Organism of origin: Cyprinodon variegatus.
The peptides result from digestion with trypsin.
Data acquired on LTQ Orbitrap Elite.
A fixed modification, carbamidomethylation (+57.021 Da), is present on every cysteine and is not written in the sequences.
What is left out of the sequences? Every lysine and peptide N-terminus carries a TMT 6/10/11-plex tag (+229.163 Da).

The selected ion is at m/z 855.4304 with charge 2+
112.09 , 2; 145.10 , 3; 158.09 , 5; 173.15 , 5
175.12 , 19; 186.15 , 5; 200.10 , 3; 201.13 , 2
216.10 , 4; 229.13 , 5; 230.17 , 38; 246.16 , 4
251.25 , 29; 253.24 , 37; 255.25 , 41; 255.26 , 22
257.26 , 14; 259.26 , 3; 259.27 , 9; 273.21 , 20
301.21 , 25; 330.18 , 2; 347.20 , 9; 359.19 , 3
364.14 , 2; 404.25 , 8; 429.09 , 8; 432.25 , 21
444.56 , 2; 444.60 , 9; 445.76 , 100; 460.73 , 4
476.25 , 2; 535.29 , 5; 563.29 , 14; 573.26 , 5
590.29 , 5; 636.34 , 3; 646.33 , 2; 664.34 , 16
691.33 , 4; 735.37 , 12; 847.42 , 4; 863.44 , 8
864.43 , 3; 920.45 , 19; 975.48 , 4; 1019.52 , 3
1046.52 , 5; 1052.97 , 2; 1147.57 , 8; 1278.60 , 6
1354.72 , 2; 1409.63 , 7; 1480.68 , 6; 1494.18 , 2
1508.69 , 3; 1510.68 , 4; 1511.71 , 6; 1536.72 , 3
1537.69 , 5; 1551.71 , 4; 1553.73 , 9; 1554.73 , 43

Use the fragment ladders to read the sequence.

For precursor m/z 855.4304 and charge 2+: neutral mass 1708.846 Da.

The y series goes from the C-terminus, and its starting value is water plus a proton (19.018):
y1 175.12: +156.10 = R
y2 246.16: +71.04 = A
y3 347.20: +101.04 = T
y4 476.25: +129.05 = E
y5 590.29: +114.04 = N
y6 691.33: +101.04 = T
y? 847.42: +156.09 = a gap (could be R, or G + V, in either order)
y? 975.48: +128.06 = Q
y? 1046.52: +71.04 = A
y? 1147.57: +101.05 = T
y? 1278.60: +131.03 = M
Subtracting the last y ion from MH+: 431.25 = a gap (could be A + M, or T + T, after taking off the terminal +229.16, in either order)

The b series goes from the N-terminus, and its starting value is a proton (1.007):
b1 301.21: +300.20 = A with the terminal +229.16
b2 432.25: +131.04 = M
b3 563.29: +131.04 = M
b4 664.34: +101.05 = T
b5 735.37: +71.03 = A
b6 863.44: +128.07 = Q
b7 920.45: +57.01 = G
b8 1019.52: +99.07 = V

AMMTAQGVTNETAR, calculated mass 1708.844 Da, is the peptide that was matched.

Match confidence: 99%
Peak annotations:
y1	175.12
y2	246.16
y3	347.20
y4	476.25
y5	590.29
y6	691.33
y8	847.42
y9	975.48
y10	1046.52
y11	1147.57
y12	1278.60
b1	301.21
b2	432.25
b3	563.29
b4	664.34
b5	735.37
b6	863.44
b7	920.45
b8	1019.52
y1-NH3	158.09
y2-NH3	229.13
y3-NH3	330.18
y5-NH3	573.26
b4-H2O	646.33
a1	273.21
a2	404.25
a3	535.29
a4	636.34
int. MMT	364.14
imm(R-NH3)	112.09
cleaved tag	230.17